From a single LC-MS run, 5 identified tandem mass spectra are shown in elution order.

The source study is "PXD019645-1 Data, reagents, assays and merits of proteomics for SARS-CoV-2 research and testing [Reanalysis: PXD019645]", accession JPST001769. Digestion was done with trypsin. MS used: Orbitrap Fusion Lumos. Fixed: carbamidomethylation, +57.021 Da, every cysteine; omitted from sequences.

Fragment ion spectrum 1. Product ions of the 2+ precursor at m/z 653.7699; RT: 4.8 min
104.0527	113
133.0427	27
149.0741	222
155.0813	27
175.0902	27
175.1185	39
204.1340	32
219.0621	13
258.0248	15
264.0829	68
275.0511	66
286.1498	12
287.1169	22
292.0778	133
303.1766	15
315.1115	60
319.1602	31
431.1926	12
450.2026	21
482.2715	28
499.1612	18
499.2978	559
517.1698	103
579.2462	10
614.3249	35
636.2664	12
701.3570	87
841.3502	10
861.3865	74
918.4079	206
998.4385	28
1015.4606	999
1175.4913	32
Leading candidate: MCPGCSDPVQR
Confidence: 99%
Error: -0.9 ppm
Backbone bonds with an ion: 9 of 10
Residues the ladder does not order: P8-V9
Assignments:
ion	m/z
Imm-M	104.0527
Imm-C(cam)	133.0427
PG internal	155.0813
y1	175.1185
a2	264.0829
y2-NH3	286.1498
b2	292.0778
y2	303.1766
CPG internal	315.1115
y7++	431.1926
y4-NH3	482.2715
y4	499.2978
PGCSD internal	517.1698
y10-H2O++	579.2462
y5	614.3249
y6	701.3570
y7	861.3865
y8	918.4079
y9-NH3	998.4385
y9	1015.4606
y10	1175.4913

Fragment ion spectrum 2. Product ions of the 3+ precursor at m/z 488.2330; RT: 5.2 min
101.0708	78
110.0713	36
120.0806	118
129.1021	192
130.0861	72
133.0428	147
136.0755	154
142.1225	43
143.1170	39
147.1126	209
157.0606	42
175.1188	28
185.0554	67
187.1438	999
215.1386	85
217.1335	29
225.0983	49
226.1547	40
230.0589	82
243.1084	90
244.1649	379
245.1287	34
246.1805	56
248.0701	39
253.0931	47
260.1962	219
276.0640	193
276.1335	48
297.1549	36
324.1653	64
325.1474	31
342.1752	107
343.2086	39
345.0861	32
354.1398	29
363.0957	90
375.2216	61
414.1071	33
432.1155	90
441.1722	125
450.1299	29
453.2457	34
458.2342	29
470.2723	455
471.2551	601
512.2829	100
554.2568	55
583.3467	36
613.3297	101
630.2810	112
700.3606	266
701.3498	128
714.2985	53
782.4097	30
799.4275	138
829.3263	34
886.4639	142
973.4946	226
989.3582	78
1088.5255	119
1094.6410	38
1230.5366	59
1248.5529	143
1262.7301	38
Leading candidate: TICDSSVSTHDLK
Confidence: 99%
Error: +0.1 ppm
Backbone bonds with an ion: 11 of 12
Residues the ladder does not order: T1-I2
Assignments:
ion	m/z
Imm-H	110.0713
y1-H2O	129.1021
y1-NH3	130.0861
Imm-C(cam)	133.0428
y1	147.1126
a2	187.1438
b2	215.1386
HD-CO internal	225.0983
CD-CO internal	248.0701
HD internal	253.0931
y2	260.1962
CD internal	276.0640
y6-NH3++	342.1752
CDS-H2O internal	345.0861
THD internal	354.1398
CDS internal	363.0957
y3	375.2216
STHD internal	441.1722
CDSS internal	450.1299
y4	512.2829
y5	613.3297
y6	700.3606
y7-NH3	782.4097
y7	799.4275
y8	886.4639
y9	973.4946
y10	1088.5255
y11-H2O	1230.5366
y11	1248.5529

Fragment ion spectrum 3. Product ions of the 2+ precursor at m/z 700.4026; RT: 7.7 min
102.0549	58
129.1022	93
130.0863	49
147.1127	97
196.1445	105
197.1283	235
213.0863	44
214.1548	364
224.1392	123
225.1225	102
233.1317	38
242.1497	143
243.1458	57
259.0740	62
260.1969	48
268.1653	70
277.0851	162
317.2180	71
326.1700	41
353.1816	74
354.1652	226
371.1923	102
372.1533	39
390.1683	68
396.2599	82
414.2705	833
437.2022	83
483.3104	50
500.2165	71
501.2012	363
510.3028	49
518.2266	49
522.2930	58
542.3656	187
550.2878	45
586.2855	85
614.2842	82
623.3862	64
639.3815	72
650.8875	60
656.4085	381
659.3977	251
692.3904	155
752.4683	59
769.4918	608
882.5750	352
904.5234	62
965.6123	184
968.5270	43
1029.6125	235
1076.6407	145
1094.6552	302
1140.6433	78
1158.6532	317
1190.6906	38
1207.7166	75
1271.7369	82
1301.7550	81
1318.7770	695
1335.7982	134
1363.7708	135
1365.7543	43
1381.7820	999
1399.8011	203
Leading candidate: QLEM(+15.99)ILNKPGLK
Confidence: 99%
Error: +0.1 ppm
Backbone bonds with an ion: 11 of 11
Residues the ladder does not order: none
Assignments:
ion	m/z
Imm-E	102.0549
y1-H2O	129.1022
y1-NH3	130.0863
y1	147.1127
a2	214.1548
b2-H2O	224.1392
b2-NH3	225.1225
b2	242.1497
NK internal	243.1458
EM(+15.99)-H2O internal	259.0740
y2	260.1969
PGL internal	268.1653
EM(+15.99) internal	277.0851
y3	317.2180
b3-H2O	353.1816
b3-NH3	354.1652
b3	371.1923
LEM(+15.99) internal	390.1683
y4-H2O	396.2599
y4	414.2705
b4-H2O	500.2165
b4-NH3	501.2012
b4	518.2266
y5	542.3656
b5-NH3	614.2842
y6-NH3	639.3815
y6	656.4085
y7-NH3	752.4683
y7	769.4918
y8	882.5750
y9-CH4SO	965.6123
b8-H2O	968.5270
y9	1029.6125
y10-CH4SO	1094.6552
y10-H2O	1140.6433
y10	1158.6532
y11	1271.7369
p	1399.8011

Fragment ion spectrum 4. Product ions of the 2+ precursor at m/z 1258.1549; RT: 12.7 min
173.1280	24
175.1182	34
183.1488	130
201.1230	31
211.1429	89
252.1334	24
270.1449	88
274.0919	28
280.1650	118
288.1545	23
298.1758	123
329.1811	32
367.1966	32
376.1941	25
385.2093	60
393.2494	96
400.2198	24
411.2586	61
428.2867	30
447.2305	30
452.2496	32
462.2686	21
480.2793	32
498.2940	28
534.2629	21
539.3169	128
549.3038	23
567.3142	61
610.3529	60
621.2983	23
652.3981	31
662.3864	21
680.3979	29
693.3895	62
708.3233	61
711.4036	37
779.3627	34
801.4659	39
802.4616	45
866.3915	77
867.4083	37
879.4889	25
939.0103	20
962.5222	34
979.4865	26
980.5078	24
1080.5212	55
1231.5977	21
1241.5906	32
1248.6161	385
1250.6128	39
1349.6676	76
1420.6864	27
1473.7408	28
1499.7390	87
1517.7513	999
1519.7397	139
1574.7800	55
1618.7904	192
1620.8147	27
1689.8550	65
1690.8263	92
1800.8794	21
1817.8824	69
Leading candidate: SSLPISLQATPATPATLSASSSAGGSR
Confidence: 99%
Error: +1.1 ppm
Backbone bonds with an ion: 20 of 26
Residues the ladder does not order: S1-L3, S6-L7, P14-A15, G24-S26
Assignments:
ion	m/z
SL-CO internal	173.1280
y1	175.1182
LP-CO internal	183.1488
SL internal	201.1230
LP internal	211.1429
b3-H2O	270.1449
SLP-H2O internal	280.1650
b3	288.1545
SLP internal	298.1758
SLQ internal	329.1811
b4-H2O	367.1966
y4	376.1941
b4	385.2093
SLQA internal	400.2198
SLPI internal	411.2586
y5	447.2305
b5-H2O	480.2793
b5	498.2940
y6	534.2629
PISLQ internal	539.3169
b6-H2O	567.3142
PISLQA internal	610.3529
y7	621.2983
b7-H2O	680.3979
y8	708.3233
y9	779.3627
y10	866.3915
b9-H2O	879.4889
y11	979.4865
y12	1080.5212
y14-NH3	1231.5977
y14	1248.6161
y15	1349.6676
y16	1420.6864
y17-H2O	1499.7390
y17	1517.7513
y18	1618.7904
y19	1689.8550
y20-NH3	1800.8794
y20	1817.8824

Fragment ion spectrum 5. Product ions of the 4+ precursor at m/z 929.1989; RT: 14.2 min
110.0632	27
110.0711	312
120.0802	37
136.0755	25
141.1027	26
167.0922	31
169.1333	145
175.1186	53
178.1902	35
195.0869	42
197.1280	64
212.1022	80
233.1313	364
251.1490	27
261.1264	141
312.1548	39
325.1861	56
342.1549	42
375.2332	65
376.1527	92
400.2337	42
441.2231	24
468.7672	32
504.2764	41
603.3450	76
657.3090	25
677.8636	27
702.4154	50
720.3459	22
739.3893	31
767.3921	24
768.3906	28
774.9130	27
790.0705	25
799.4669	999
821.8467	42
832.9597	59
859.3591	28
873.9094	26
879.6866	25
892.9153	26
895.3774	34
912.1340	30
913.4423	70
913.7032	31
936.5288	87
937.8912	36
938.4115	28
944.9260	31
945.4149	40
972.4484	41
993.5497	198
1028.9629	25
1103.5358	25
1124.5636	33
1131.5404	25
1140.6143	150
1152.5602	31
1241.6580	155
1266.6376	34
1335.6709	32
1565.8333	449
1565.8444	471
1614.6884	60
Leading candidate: M(+15.99)LDSGADYLHLDVM(+15.99)DGHFVPNITFGHPVVESLR
Confidence: 90%
Error: +0.3 ppm
Backbone bonds with an ion: 14 of 32
Residues the ladder does not order: M1-L2, S4-F18, P20-I22, S31-L32
Assignments:
ion	m/z
Imm-H	110.0711
Imm-F	120.0802
Imm-Y	136.0755
GH-CO internal	167.0922
y1	175.1186
GH internal	195.0869
b2-CH4SO	197.1280
PN internal	212.1022
a2	233.1313
LH internal	251.1490
b2	261.1264
b3-CH4SO	312.1548
PNI internal	325.1861
GHF internal	342.1549
y3	375.2332
b3	376.1527
y7++	400.2337
GHFV internal	441.2231
y8++	468.7672
y4	504.2764
y5	603.3450
y6	702.4154
y14-NH3++	774.9130
y7	799.4669
y15++	832.9597
y8	936.5288
b26+++	972.4484
y9	993.5497
y10	1140.6143
y11	1241.6580
y14	1565.8444